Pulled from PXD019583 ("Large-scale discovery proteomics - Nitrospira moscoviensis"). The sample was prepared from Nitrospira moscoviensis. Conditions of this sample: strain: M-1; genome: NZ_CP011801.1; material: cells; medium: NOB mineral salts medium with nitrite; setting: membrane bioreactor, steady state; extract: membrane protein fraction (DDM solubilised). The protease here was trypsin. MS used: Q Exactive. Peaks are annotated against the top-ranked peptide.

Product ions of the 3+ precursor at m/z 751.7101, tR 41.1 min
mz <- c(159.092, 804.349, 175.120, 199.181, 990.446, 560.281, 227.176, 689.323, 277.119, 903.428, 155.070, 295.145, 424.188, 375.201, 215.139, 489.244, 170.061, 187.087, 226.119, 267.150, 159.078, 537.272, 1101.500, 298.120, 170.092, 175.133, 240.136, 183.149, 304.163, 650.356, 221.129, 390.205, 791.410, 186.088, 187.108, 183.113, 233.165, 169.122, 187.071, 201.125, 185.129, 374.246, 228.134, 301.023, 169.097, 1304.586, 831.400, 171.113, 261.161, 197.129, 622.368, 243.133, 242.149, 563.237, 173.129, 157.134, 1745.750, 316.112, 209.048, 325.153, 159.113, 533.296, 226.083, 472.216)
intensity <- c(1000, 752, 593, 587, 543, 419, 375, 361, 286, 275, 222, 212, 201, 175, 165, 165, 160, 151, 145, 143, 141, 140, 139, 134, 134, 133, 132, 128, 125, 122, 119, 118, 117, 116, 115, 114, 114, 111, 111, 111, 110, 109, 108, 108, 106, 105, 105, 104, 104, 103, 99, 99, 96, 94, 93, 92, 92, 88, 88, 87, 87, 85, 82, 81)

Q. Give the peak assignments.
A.
159.092 W immonium
804.349 y7
175.120 y1
199.181 a2
990.446 y9
560.281 y5
227.176 b2
689.323 y6
277.119 int. FE
903.428 y8
295.145 int. FF
424.188 int. FFE
375.201 y3
215.139 int. EL-CO
489.244 y4
267.150 int. FF-CO
537.272 int. LFFE
304.163 y2
650.356 b5
390.205 int. FEL
186.088 int. AN
187.108 int. SV
233.165 int. LF-CO
374.246 b3
169.097 int. SV-H2O
1304.586 y11
261.161 int. LF
243.133 int. EL
159.113 int. SV-CO
472.216 y4-NH3

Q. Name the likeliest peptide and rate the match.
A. LLFFELWWQSVDEANAER
Confidence: almost certain, 99%
Could also be: none

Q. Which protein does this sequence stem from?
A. Putative Oligoendopeptidase F (NITMOv2_3603, A0A0K2GGB6), residues 119 to 136.